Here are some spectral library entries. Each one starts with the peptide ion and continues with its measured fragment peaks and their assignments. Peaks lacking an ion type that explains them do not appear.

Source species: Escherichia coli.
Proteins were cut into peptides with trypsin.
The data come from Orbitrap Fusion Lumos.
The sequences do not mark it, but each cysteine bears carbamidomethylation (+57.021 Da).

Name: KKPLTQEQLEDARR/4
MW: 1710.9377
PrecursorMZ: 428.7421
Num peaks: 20
175.119 31 y1+
201.632 100 y3++
259.146 16 y4++
323.667 14 y5++
380.209 31 y6++
385.230 9 y3-NH3+
402.257 13 y3+
435.233 14 y7-H2O++
435.725 26 y7-NH3++
444.238 38 y7++
499.754 19 y8-H2O++
500.256 25 y4-NH3+
508.759 69 y8++
564.275 56 y9-NH3++
572.788 28 y9++
623.314 15 y10++
629.299 12 y5-NH3+
679.853 10 y11++
728.380 9 y12++
742.382 10 y6-NH3+
Certainty: high, 99%